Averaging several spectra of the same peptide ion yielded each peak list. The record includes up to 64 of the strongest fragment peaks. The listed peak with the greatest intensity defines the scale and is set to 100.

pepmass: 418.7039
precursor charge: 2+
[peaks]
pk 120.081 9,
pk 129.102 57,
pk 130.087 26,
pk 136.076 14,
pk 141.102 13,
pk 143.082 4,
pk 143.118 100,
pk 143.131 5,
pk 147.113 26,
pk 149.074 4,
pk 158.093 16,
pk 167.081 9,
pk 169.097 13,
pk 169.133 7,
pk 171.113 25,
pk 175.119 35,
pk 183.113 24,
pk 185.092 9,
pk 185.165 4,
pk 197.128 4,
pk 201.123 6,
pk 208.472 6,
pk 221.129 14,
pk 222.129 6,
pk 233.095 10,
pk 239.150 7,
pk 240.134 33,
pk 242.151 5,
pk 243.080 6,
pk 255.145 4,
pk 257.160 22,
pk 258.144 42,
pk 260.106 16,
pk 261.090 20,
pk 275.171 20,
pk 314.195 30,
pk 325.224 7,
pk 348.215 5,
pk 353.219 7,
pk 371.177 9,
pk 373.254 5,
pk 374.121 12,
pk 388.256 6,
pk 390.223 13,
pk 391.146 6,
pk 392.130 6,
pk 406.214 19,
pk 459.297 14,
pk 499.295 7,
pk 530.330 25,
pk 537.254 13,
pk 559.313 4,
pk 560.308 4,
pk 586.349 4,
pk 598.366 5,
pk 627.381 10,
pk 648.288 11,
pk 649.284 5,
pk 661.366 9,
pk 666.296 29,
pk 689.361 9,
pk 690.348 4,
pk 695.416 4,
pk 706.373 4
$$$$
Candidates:
1. AVEMMQK	99%
Molecular formula: C34H61N9O11S2 | Monoisotopic mass: 835.3932 Da | Share of listed intensity explained: 46% | Backbone bonds with an ion: 5 of 6 | From protein: Multidrug resistance protein MdtF (mdtF, P37637) | Position in protein: 947-953 | Protein's organism: Escherichia coli | Order taken from the database: A1-V2
Interpreted peaks: 143.118 = a2, 129.102 = y1-H2O, 258.144 = y2-NH3, 666.296 = y5, 147.113 = y1, 130.087 = y1-NH3, 171.113 = b2, 257.160 = y2-H2O, 275.171 = y2, 406.214 = y3, 537.254 = y4, 374.121 = internal EMM-H2O, 648.288 = y5-H2O, 391.146 = internal MMQ, 392.130 = internal EMM, 649.284 = y5-H2O isotope

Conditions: In terms of species, the sample is from Escherichia coli. Precursor fragmentation: HCD.